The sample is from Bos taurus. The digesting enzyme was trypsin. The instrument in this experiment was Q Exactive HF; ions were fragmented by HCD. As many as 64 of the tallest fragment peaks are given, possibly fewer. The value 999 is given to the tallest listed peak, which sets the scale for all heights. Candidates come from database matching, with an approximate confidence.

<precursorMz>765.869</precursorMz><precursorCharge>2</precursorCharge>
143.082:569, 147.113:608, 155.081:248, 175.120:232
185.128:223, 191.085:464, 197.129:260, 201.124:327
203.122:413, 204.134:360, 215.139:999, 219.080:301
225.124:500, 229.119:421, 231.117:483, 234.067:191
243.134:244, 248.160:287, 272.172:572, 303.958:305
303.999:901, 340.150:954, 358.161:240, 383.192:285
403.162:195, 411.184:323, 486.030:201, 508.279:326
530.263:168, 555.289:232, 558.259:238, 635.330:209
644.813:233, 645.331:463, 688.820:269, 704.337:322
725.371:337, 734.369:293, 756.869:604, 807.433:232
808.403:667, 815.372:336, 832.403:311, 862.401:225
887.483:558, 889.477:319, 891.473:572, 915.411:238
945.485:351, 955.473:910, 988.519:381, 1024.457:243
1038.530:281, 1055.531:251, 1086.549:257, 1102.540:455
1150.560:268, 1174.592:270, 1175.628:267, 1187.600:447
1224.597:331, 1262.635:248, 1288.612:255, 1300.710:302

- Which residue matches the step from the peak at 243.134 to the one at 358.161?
  The interval measures 115.027 and matches aspartate (D), residue mass 115.027.

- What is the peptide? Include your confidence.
  ELDAFFYHM(+15.99)LTK
Chance of being right: 0.99
Competing matches: none

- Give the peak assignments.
  y1: 147.113
a2: 215.139
b2-H2O: 225.124
b2: 243.134
y2: 248.160
b3-H2O: 340.150
b3: 358.161
b4-H2O: 411.184
y4: 508.279
b5-H2O: 558.259
parent-H2O++: 756.869
y6: 808.403
y7-CH4SO: 891.473
y7: 955.473
y8: 1102.540
y10: 1288.612